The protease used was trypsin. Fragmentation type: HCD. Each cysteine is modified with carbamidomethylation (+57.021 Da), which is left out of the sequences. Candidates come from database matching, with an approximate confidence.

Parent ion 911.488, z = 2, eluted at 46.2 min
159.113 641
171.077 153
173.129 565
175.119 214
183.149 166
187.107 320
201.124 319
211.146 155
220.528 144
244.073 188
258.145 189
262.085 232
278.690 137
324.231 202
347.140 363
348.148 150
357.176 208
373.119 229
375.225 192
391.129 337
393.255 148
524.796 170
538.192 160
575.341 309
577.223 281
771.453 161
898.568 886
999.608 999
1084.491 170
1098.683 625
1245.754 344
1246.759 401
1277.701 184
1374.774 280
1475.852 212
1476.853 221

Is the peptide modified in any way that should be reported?
No modification to report.

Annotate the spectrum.
159.11 is a2, 173.13 is internal VT-CO, 183.15 is internal PL-CO, 187.11 is b2, 201.12 is internal VT, 211.15 is internal PL, 258.15 is y2-H2O, 262.09 is internal CT, 324.23 is internal PLL, 347.14 is b3, 373.12 is internal CTE-H2O, 375.23 is y3, 391.13 is internal CTE, 575.34 is y5, 577.22 is b5, 898.57 is y8, 999.61 is y9, 1098.68 is y10, 1245.75 is y11, 1246.76 is y11 isotope, 1374.77 is y12, 1475.85 is y13, 1476.85 is y13 isotope

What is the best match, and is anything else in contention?
SVCTEFVTPLLSLVEK
Assignment confidence: 0.99

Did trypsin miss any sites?
It has none.

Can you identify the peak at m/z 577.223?
The identity of the m/z 577.223 peak is b5: the first 5 residues (SVCTE), charge 1+.

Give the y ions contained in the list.
y3, y5, y8, y9, y10, y11, y12 and y13.